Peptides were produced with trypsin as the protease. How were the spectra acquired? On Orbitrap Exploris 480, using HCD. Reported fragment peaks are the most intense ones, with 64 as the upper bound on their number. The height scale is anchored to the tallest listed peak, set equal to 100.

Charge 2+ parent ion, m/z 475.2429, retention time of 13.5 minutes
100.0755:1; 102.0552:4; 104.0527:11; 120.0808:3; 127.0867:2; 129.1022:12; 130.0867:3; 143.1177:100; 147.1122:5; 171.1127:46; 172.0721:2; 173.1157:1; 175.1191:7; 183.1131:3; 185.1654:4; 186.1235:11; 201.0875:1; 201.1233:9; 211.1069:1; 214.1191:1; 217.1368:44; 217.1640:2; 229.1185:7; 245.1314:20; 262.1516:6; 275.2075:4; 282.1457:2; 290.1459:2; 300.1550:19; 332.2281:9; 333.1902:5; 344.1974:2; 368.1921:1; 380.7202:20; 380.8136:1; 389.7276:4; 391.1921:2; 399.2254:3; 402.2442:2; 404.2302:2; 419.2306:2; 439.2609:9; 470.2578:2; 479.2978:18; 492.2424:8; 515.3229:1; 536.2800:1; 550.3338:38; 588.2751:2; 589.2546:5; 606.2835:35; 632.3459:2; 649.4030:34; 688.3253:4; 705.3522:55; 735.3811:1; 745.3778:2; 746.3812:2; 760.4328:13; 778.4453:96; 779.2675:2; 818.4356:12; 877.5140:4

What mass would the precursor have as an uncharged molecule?
948.471 Da, the result of (m/z minus 1.00728) times 2.

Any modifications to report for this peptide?
No modifications to list.

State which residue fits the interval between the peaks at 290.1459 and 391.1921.
Gap: 101.0462 | Match: threonine (T) | Residue mass: 101.0477

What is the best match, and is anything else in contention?
1. MLVNTTDR - high, 99%

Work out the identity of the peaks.
Imm-M = 104.0527, y1 = 175.1191, a2 = 217.1368, b2 = 245.1314, y2 = 290.1459, b3 = 344.1974, y3 = 391.1921, y4 = 492.2424, y5-H2O = 588.2751, y5-NH3 = 589.2546, y5 = 606.2835, y6-NH3 = 688.3253, y6 = 705.3522, y7 = 818.4356
Probable co-eluting peptide: AVEVAFGKK, 2+, precursor 474.78. Ions: y1 = 147.1122, b2 = 171.1127, y2 = 275.2075, b3 = 300.1550, y3 = 332.2281, b4 = 399.2254, b5 = 470.2578, y4 = 479.2978, y5 = 550.3338, y6 = 649.4030, y7 = 778.4453, y8 = 877.5140